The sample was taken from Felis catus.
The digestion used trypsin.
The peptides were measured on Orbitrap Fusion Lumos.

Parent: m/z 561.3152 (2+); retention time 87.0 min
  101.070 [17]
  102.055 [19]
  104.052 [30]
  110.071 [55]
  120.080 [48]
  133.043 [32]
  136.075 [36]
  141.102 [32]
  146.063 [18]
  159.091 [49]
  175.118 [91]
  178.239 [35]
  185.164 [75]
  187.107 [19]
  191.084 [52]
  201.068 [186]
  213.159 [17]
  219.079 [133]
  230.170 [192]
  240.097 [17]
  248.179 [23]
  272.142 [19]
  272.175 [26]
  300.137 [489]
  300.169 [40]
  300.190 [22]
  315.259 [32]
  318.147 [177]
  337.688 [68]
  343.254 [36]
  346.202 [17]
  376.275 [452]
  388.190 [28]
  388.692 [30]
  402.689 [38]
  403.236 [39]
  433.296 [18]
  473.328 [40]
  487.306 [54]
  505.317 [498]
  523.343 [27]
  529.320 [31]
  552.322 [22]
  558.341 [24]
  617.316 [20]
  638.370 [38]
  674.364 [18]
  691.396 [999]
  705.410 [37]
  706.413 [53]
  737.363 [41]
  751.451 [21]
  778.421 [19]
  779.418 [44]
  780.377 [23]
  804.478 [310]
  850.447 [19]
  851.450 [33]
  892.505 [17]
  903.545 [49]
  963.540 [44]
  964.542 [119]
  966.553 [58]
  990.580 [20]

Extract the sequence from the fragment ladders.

Precursor (2+) at m/z 561.3152: neutral mass 1120.616 Da.

y series | from C-terminus | start H2O + H+ (19.018):
y1 376.275: +357.257 = K(+229.16)
y2 505.317: +129.042 = E
y3 691.396: +186.079 = W
y4 804.478: +113.082 = L/I
y5 903.545: +99.067 = V
y6 990.580: +87.035 = S
Mass difference, last y ion to MH+: 131.04 = M

We read the b series from the N-terminus, starting from a proton (1.007):
b2 219.079: +218.072 = possibly A + M(+15.99), or M + S (order not shown)
b3 318.147: +99.068 = V
b5 617.316: +299.169 = possibly L/I + W (order not shown)
The last b ion falls 486.30 short of MH+ minus water, which corresponds to possibly E + K(+229.16) (order not shown)

MSVIWEK(+229.16) is the matched peptide, and its calculated mass is 1120.615 Da. The masses do not tell L from I, so that choice is not read from the ladders.

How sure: 99%
Matched peaks:
imm E	102.055
imm M	104.052
imm W	159.091
int. VI-CO	185.164
int. SV	187.107
a2	191.084
b2-H2O	201.068
int. VI	213.159
b2	219.079
tag ion	230.170
int. IW-CO	272.175
b3-H2O	300.137
int. IW	300.169
int. SVI	300.190
b3	318.147
y1	376.275
y2-H2O	487.306
y2	505.317
b5	617.316
y3-NH3	674.364
y3	691.396
y4	804.478
y5	903.545
y6	990.580